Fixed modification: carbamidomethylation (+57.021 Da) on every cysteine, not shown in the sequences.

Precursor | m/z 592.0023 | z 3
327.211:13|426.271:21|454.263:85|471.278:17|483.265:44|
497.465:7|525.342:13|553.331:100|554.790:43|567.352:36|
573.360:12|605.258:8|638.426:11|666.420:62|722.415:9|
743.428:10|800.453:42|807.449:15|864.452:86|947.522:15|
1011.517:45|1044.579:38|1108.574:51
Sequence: VPTGVVIPFGSM(+15.99)ELALK 90%
Modifications: oxidation on M12 | Calculated mass: 1772.9746 Da | Precursor mass error: +5.9 ppm | Intensity explained: 85% | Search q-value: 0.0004 | Precursor neutral mass: 1772.985 Da | Residues whose order the peaks leave open: V1-V5, G10-M12, E13-K17
Matched peaks:
327.211:13 [n/a]|426.271:21 [a5+]|454.263:85 [b5+]|471.278:17 [n/a]|483.265:44 [n/a]|
497.465:7 [n/a]|525.342:13 [a6+]|553.331:100 [b6+]|554.790:43 [y10++]|567.352:36 [PTGVVI internal]|
573.360:12 [y5+]|605.258:8 [n/a]|638.426:11 [a7+]|666.420:62 [b7+]|722.415:9 [n/a]|
743.428:10 [y7-CH4SO+]|800.453:42 [y8-CH4SO+]|807.449:15 [n/a]|864.452:86 [y8+]|947.522:15 [y9-CH4SO+]|
1011.517:45 [y9+]|1044.579:38 [y10-CH4SO+]|1108.574:51 [y10+]

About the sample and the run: Sample: Arabidopsis thaliana. Conditions of this sample: strain: Col-0; time: 2.5 weeks growth; medium: soil, 16 hour photoperiod. The protease used was trypsin. Instrument = Q Exactive.